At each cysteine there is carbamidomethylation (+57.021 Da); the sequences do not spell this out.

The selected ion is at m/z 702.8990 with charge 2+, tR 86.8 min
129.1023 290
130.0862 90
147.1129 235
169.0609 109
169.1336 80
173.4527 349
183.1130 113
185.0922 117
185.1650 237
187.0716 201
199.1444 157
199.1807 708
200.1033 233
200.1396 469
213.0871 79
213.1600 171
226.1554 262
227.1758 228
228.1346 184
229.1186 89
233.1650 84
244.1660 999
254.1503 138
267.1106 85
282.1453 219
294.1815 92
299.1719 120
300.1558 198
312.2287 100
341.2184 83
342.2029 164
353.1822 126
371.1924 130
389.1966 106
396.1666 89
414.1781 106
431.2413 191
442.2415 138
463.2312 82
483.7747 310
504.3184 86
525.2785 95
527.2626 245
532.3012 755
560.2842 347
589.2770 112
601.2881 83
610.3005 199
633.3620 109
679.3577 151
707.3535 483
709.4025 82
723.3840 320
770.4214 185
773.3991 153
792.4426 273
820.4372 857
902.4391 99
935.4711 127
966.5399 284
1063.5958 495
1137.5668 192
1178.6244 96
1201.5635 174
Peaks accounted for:
- y1-H2O, 129.1023
- y1-NH3, 130.0862
- y1, 147.1129
- a2, 199.1807
- y2-H2O, 226.1554
- b2, 227.1758
- y2, 244.1660
- PPV internal, 294.1815
- b3, 342.2029
- HEF-H2O internal, 396.1666
- HEF internal, 414.1781
- PPVH internal, 431.2413
- b8-H2O++, 442.2415
- PVHE internal, 463.2312
- y8++, 483.7747
- y4, 504.3184
- HEFL internal, 527.2626
- y9++, 532.3012
- PPVHE internal, 560.2842
- PVHEF internal, 610.3005
- y5, 633.3620
- PPVHEF internal, 707.3535
- PVHEFL internal, 723.3840
- y6, 770.4214
- y8, 966.5399
- y9, 1063.5958
- y10, 1178.6244
Interpretation: LLDPPVHEFLPK
Estimated confidence: secure
Not ruled out: none close
PTMs: none
Precursor mass error: +1.5 ppm
Matched intensity: 54%
Taxon: Fusobacterium nucleatum
Stretches of unproven order: P5-V6, F9-L10

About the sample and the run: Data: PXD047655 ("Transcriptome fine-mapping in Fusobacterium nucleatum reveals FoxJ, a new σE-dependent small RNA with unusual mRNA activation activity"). The material is from Fusobacterium nucleatum subsp. nucleatum ATCC 23726. Sample conditions: strain: ATCC 23726; material: cells; genome: NZ_CP028109.1. Protein cleavage by trypsin. Fragmentation was carried out by HCD, with Orbitrap Fusion as the instrument.